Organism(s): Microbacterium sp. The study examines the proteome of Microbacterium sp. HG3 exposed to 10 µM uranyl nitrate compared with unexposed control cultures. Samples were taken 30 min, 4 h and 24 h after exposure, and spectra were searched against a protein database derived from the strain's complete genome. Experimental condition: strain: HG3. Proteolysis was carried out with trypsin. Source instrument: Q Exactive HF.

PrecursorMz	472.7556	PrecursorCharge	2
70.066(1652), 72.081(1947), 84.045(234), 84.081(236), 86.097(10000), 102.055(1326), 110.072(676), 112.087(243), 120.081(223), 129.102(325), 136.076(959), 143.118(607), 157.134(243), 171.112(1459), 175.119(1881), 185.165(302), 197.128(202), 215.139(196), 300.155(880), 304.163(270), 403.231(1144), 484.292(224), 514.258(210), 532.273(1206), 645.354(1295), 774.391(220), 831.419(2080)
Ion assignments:
86.097	imm(L/I)
831.419	y7
72.081	imm(V)
175.119	y1
171.112	b2
102.055	imm(E)
645.354	y5
532.273	y4
403.231	y3
300.155	b3
143.118	a2
304.163	y2
112.087	imm(R-NH3)
84.045	imm(E-H2O)
774.391	y6
514.258	y4-H2O
Peptide matches:
- LGELEVER (99%)
Mods: none
Formula: C40H69N11O15
Share of listed intensity explained: 83%
Bond coverage: 7 of 7
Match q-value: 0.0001
Observed mass: 943.497 Da
Residues whose order the peaks leave open: none